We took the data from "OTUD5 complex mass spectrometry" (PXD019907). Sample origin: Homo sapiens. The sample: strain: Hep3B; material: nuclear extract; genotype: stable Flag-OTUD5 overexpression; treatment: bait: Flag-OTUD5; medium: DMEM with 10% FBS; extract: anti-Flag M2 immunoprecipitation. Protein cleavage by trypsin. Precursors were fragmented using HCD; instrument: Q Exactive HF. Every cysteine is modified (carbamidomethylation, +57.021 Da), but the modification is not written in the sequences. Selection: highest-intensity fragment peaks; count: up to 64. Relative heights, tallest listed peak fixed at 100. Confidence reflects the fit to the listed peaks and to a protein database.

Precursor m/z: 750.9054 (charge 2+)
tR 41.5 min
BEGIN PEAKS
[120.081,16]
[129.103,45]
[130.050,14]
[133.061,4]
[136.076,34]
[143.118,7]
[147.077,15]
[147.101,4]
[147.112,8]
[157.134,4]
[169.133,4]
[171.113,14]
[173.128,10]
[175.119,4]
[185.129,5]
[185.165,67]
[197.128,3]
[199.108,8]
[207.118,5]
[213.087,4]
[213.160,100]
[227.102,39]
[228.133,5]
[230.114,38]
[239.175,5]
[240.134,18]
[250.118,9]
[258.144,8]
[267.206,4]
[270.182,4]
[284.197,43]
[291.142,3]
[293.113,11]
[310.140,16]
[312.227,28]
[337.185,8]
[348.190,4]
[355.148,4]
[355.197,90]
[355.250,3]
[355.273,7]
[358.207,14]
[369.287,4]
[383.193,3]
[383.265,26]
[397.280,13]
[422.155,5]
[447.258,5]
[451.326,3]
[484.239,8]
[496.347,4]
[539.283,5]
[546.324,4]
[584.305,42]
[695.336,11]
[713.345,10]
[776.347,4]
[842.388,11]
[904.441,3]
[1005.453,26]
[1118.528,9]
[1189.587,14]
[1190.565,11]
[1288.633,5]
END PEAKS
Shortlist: {"VLVALYEEPEKPN": "99%"}
Modifications: none
Calculated mass: 1499.7872 Da
Backbone bonds with an ion: 10 of 12
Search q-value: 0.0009
Protein's organism: Homo sapiens
Precursor neutral mass: 1499.796 Da
Ion assignments: 213.16 b2, 355.20 PEK internal, 185.17 a2, 284.20 LVA internal, 584.31 y5, 227.10 EP internal, 230.11 y2, 136.08 immonium Y, 312.23 b3, 383.27 b4, 1005.45 y8, 240.13 EK-H2O internal, 1189.59 y10, 358.21 y3, 171.11 VA internal, 397.28 LVAL internal, 293.11 YE internal, 842.39 y7, 695.34 y6-H2O, 713.35 y6, 1118.53 y9, 199.11 EP-CO internal, 258.14 EK internal, 337.19 PEK-H2O internal, 484.24 EPEK internal, 355.27 a4, 143.12 VA-CO internal, 185.13 AL internal, 1288.63 y11, 422.16 YEE internal, 447.26 VALY internal, 496.35 b5, 133.06 y1, 213.09 y2-NH3, 157.13 AL-CO internal, 348.19 ALY internal